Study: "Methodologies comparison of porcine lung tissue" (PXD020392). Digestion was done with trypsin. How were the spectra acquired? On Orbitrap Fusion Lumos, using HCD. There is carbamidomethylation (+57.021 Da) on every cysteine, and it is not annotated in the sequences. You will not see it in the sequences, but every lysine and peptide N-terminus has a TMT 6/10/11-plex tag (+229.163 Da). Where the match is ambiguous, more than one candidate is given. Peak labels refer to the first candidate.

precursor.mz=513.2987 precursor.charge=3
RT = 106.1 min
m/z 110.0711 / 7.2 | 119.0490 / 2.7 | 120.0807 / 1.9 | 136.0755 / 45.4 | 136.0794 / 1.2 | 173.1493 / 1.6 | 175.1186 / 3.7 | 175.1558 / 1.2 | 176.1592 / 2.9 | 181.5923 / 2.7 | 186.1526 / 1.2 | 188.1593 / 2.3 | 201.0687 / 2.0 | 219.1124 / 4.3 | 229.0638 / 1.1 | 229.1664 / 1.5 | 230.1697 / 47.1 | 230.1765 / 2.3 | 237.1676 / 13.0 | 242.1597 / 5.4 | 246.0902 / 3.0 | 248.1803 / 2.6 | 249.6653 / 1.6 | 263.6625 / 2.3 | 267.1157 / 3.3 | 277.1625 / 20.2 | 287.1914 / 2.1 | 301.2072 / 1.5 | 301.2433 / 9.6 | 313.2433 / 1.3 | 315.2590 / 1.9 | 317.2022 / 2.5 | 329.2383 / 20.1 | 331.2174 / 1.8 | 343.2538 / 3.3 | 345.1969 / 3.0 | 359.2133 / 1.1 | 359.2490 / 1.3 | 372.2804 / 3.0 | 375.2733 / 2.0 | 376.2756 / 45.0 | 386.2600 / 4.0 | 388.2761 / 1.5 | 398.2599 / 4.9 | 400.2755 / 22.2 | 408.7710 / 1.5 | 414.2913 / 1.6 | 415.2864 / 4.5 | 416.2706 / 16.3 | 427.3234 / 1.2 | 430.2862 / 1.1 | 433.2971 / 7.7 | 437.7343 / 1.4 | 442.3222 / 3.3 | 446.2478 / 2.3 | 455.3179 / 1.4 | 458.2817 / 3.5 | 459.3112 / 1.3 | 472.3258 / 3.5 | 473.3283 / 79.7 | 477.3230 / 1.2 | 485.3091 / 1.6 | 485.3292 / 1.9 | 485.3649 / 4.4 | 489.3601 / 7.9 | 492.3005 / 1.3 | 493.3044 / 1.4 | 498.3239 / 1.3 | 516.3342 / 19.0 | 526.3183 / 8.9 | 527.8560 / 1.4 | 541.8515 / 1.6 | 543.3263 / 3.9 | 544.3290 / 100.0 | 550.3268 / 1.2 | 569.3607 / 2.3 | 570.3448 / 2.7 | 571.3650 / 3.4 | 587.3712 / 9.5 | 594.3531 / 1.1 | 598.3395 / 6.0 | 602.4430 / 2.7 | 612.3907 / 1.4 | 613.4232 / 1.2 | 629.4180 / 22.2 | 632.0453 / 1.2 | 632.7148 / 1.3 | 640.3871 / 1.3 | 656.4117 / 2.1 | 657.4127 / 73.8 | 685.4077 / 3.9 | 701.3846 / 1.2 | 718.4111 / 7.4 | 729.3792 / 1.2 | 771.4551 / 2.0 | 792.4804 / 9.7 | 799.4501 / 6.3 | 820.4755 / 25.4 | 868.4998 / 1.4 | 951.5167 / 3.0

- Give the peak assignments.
  376.28,y1
473.33,y2
237.17,y2(2+)
587.37,y3
718.41,y4
329.24,b1
416.27,b2
544.33,b3
657.41,b4
820.48,b5
951.52,b6
359.25,y1-NH3
455.32,y2-H2O
569.36,y3-H2O
570.34,y3-NH3
701.38,y4-NH3
398.26,b2-H2O
526.32,b3-H2O
640.39,b4-NH3
301.24,a1
388.28,a2
516.33,a3
629.42,a4
792.48,a5
246.09,internal-MN
136.08,imm(Y)
230.17,whole tag

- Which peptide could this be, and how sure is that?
  VSQLYMNPK 0.99

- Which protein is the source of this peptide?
  Alpha-1,4 glucan phosphorylase (A0A4X1SEW9), residues 788 to 796; it is shared, with other genes numbering 15.